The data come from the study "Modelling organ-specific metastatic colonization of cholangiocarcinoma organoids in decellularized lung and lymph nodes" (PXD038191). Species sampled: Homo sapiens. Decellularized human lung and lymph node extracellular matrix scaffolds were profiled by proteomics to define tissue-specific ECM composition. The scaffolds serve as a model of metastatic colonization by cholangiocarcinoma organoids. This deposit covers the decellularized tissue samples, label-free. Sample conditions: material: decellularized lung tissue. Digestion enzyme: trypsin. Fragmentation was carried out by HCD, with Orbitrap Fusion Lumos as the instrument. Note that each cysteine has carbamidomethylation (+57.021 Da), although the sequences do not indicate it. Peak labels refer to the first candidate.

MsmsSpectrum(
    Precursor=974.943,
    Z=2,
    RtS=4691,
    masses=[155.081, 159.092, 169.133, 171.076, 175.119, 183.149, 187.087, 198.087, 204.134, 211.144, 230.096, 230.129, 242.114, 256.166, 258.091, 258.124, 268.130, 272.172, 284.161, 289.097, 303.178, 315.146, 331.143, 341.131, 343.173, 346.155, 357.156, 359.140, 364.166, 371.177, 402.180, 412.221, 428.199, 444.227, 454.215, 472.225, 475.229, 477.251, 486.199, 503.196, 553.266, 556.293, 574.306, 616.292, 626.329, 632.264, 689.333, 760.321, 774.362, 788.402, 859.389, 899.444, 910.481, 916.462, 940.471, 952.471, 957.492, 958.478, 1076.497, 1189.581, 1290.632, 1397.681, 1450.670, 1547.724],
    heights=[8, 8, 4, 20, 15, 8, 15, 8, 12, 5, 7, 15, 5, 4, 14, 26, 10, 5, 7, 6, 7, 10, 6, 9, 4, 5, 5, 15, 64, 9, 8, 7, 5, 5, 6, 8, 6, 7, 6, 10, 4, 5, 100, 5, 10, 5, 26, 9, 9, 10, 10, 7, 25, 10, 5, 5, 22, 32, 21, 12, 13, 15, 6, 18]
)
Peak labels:
y(2) +GK: 204.134
y(3) +C: 364.166
y(4) +I: 477.251
y(5) +P: 574.306
y(6) +D: 689.333
y(7) +V: 788.402
y(8) +Q: 916.462
y(9) +C: 1076.497
y(10) +L: 1189.581
y(11) +T: 1290.632
y(12) +C: 1450.670
y(13) +P: 1547.724
y(13)++: 774.362
b(2) +AW: 258.124
b(3) +G: 315.146
b(4) +S: 402.180
b(7) +PCT: 760.321
y(3)-H2O: 346.155
y(8)-NH3: 899.444
a(2): 230.129
internal PI-CO: 183.149
internal PI: 211.144
internal PC-CO: 230.096
internal GSP: 242.114
internal PC: 258.091
internal CQ: 289.097
internal WGS: 331.143
internal PCT-H2O: 341.131
internal PCT: 359.140
internal PIC: 371.177
internal WGSP: 428.199
internal PCTL: 472.225
internal CQVD: 503.196
W immonium: 159.092
Ranked matches:
- AWGSPCTLCQVDPICGK, 99%
Modifications: only the fixed ones
Molecular formula: C82H129N23O26S3
Calculated monoisotopic mass: 1947.8641 Da
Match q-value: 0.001
Source protein: Fibrillin-1 (FBN1, P35555)
Organism: Homo sapiens
Neutral mass: 1947.871 Da
Termini: one end was not made by the enzyme
Residues whose order the peaks leave open: A1-W2, G16-K17